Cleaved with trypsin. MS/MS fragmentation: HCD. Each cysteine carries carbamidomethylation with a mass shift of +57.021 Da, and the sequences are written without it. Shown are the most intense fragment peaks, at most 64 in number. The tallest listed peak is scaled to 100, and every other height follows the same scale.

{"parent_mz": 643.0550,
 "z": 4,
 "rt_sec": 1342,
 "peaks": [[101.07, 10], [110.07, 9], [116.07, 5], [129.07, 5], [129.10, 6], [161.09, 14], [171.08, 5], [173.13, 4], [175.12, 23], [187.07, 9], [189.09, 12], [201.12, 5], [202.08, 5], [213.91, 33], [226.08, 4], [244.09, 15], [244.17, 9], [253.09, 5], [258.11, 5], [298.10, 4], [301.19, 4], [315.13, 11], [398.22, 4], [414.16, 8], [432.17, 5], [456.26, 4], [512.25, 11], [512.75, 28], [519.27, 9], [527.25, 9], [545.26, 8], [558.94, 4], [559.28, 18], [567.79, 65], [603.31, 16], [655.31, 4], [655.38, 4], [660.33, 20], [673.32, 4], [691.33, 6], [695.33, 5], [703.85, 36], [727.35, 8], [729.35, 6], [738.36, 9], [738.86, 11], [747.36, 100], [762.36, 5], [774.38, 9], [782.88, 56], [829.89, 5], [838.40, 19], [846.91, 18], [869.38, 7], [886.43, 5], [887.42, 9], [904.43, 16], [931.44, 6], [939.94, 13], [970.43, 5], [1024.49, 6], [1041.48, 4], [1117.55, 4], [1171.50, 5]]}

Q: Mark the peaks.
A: {"y1": 175.12, "y7": 727.35, "y10²⁺": 519.27, "y11²⁺": 567.79, "y12²⁺": 603.31, "y13²⁺": 660.33, "y14²⁺": 703.85, "y15²⁺": 747.36, "y16²⁺": 782.88, "y17²⁺": 846.91, "y18²⁺": 904.43, "y19²⁺": 939.94, "b2": 189.09, "b7": 691.33, "b8": 762.36, "y11-NH3": 1117.55, "y11-NH3²⁺": 559.28, "y14-NH3²⁺": 695.33, "y15-H2O²⁺": 738.36, "y15-NH3²⁺": 738.86, "y16-NH3²⁺": 774.38, "y17-NH3²⁺": 838.40, "y19-NH3²⁺": 931.44, "b2-H2O": 171.08, "b3-H2O": 258.11, "b5-H2O": 432.17, "b6-H2O": 545.26, "b7-H2O": 673.32, "a2": 161.09, "int(SL-CO)": 173.13, "int(AD)": 187.07, "int(SL)": 201.12, "int(SN)": 202.08, "int(DQ)": 244.09, "int(QAD)": 315.13, "immonium Q": 101.07, "immonium H": 110.07}

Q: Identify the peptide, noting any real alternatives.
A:
* TSSSSLQADQASSNAPGPRPSSGSHR	firm

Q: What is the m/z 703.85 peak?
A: The peak at m/z 703.85 comes from y14²⁺, that is, the last 14 residues (SNAPGPRPSSGSHR), charge 2+.

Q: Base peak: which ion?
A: The peak at m/z 747.36 comes from y15²⁺, that is, the last 15 residues (SSNAPGPRPSSGSHR), charge 2+.

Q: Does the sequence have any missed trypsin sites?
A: Zero.